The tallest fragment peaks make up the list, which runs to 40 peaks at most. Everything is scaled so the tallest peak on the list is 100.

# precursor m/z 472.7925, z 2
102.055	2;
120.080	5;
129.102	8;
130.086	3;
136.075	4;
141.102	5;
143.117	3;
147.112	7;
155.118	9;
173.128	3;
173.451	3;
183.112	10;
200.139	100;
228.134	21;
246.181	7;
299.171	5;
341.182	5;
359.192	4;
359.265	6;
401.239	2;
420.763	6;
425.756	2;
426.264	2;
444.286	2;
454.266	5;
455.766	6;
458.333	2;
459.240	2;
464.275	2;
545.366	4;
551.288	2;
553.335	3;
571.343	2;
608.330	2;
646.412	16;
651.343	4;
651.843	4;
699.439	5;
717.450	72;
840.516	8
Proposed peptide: NIATSVLVK
Est. probability: 0.99
PTMs: none; Formula: C42H77N11O13; Mass error: +0.2 ppm; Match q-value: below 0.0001; Neutral mass: 943.570 Da; Stretches of unproven order: N1-I2
Peak identities:
| m/z | ion |
|---|---|
| 147.112 | y1 |
| 246.181 | y2 |
| 359.265 | y3 |
| 458.333 | y4 |
| 545.366 | y5 |
| 646.412 | y6 |
| 717.450 | y7 |
| 228.134 | b2 |
| 299.171 | b3 |
| 129.102 | y1-18 |
| 130.086 | y1-17 |
| 699.439 | y7-18 |
| 200.139 | a2 |
| 464.275 | prec-17^2 |
| 359.192 | internal-ATSV |
| 401.239 | internal-TSVL |

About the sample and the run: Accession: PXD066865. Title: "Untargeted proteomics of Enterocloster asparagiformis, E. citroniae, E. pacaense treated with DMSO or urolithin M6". Sample conditions: material: cell lysate; treatment: vehicle (DMSO); time: 4 h. Protease used: trypsin. Run on Orbitrap Fusion.